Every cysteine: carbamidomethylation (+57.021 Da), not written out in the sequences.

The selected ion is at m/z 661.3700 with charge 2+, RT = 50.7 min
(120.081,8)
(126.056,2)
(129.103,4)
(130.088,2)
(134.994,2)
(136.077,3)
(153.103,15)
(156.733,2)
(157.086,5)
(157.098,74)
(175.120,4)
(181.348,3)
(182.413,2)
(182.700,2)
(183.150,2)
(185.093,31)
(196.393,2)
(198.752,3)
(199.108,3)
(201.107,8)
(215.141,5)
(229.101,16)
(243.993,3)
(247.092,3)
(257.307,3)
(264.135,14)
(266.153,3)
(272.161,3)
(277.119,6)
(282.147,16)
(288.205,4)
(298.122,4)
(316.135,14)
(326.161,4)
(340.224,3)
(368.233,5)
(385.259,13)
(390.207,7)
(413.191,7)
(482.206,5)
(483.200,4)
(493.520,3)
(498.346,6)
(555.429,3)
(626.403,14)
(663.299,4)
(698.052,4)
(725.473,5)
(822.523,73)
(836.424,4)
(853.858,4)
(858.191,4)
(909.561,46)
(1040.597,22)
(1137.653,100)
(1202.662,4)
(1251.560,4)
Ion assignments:
m/z 175.120: y1
m/z 288.205: y2
m/z 385.259: y3
m/z 498.346: y4
m/z 626.403: y5
m/z 725.473: y6
m/z 822.523: y7
m/z 909.561: y8
m/z 1040.597: y9
m/z 1137.653: y10
m/z 185.093: b2
m/z 282.147: b3
m/z 413.191: b4
m/z 368.233: y3-NH3
m/z 264.135: b3-H2O
m/z 482.206: b5-H2O
m/z 157.098: a2
m/z 201.107: internal PM-CO
m/z 229.101: internal PM
m/z 298.122: internal PMS-H2O
m/z 316.135: internal PMS
Proposed sequence: SPPMSPVQLPLR
Confidence in the match: secure
Close rivals: n/a
Formula: C59H100N16O16S; Taxon: Homo sapiens

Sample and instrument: The sample derives from Homo sapiens. Note that fragmentation was by HCD.